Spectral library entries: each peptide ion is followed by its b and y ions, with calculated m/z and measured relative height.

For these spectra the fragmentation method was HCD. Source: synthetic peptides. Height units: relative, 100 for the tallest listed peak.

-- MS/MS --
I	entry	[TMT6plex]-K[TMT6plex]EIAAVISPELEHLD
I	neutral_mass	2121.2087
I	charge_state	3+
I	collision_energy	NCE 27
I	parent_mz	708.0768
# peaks
247.129;3 <y2>,
358.739;10 <b2 2+>,
384.188;41 <y3>,
415.281;13 <b3 2+>,
426.709;3 <y7 2+>,
450.800;11 <b4 2+>,
470.225;3 <y8 2+>,
486.318;20 <b5 2+>,
513.230;7 <y4>,
535.852;36 <b6 2+>,
592.394;39 <b7 2+>,
635.910;44 <b8 2+>,
748.958;46 <b10 2+>,
805.500;23 <b11 2+>,
852.410;10 <y7>,
870.021;100 <b12 2+>,
938.551;3 <b13 2+>,
939.442;10 <y8>,
1052.526;7 <y9>,
1070.697;3 <b6>,
1151.594;3 <y10>,
1183.781;5 <b7>,
1222.631;3 <y11>,
1270.813;5 <b8>

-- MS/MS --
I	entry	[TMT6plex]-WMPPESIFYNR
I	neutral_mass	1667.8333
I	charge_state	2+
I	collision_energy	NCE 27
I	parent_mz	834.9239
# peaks
175.119;11 <y1>,
289.162;3 <y2>,
416.250;41 <b1>,
547.290;100 <b2>,
561.783;7 <y9 2+>,
599.294;3 <y4>,
799.410;12 <y6>,
870.438;9 <b5>,
1025.505;5 <y8>,
1070.554;7 <b7>,
1122.558;74 <y9>,
1217.623;4 <b8>,
1253.598;21 <y10>

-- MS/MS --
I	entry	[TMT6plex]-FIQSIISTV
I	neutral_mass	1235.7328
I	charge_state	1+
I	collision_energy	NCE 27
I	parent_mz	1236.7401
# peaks
377.239;17 <b1>,
490.323;24 <b2>,
618.381;36 <b3>,
705.413;44 <b4>,
818.497;93 <b5>,
860.509;1 <y8>,
931.581;100 <b6>,
1018.613;41 <b7>,
1119.661;21 <b8>